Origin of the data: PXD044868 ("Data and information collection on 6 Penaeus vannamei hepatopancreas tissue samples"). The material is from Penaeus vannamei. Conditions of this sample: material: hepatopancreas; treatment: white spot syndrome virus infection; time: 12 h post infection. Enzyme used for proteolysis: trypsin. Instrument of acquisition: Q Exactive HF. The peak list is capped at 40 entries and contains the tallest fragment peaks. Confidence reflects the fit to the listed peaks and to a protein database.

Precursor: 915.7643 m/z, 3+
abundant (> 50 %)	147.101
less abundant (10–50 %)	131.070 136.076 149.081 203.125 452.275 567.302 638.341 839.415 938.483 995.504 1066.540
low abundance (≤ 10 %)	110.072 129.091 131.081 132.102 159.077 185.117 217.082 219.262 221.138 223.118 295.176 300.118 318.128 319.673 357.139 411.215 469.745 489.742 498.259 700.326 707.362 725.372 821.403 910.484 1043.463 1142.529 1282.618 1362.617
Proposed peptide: (itraq8)-FDASNVGATDTGYVDVEHGSESAL (prob. 99%)
Mods: an iTRAQ 8-plex tag on the N-terminus; Elemental formula: C110[13C]7H177N30[15N]O45; Theoretical neutral mass: 2744.2720 Da; Precursor mass error: -0.3 ppm; Bond coverage: 14 of 23; Precursor neutral mass: 2744.271 Da; Termini: one end was not made by the enzyme
Annotation: 110.07 immonium H, 131.08 int(AS-CO), 132.10 y1, 136.08 immonium Y, 159.08 int(AS), 217.08 int(TD), 300.12 int(TDT-H2O), 318.13 int(TDT), 452.28 b1, 567.30 b2, 638.34 b3, 700.33 y7, 707.36 b4-H2O, 725.37 b4, 821.40 b5-H2O, 839.42 b5, 910.48 a6, 938.48 b6, 995.50 b7, 1043.46 y10, 1066.54 b8, 1142.53 y11, 1282.62 b10, 1362.62 y13